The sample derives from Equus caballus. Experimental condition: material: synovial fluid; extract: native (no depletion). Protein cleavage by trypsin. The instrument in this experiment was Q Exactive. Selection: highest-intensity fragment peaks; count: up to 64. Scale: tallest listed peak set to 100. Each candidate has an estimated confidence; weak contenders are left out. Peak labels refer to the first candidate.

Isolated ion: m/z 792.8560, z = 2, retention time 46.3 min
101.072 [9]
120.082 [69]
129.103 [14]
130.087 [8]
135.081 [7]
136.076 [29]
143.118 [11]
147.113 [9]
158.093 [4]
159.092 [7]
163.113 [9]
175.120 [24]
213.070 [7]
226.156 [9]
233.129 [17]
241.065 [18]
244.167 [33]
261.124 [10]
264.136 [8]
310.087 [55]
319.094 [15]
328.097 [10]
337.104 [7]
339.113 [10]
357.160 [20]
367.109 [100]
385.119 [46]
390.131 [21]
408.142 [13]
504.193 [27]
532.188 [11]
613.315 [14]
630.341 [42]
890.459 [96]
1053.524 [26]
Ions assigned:
mz,ion
175.120,y1 +R
630.341,y5
890.459,y7 +PY
1053.524,y8 +Y
241.065,b2 +C[Pyro-carbamidomethyl]P
328.097,b3 +S
385.119,b4 +G
532.188,b5 +F
158.093,y1-NH3
613.315,y5-NH3
310.087,b3-H2O
367.109,b4-H2O
213.070,a2
504.193,a5
233.129,int YP-CO
261.124,int YP
357.160,int PMQ
101.072,imm. Q
120.082,imm. F
136.076,imm. Y
Sequence: C[Pyro-carbamidomethyl]PSGFYPYPMQVR, probability 0.75
Measured neutral mass: 1583.697 Da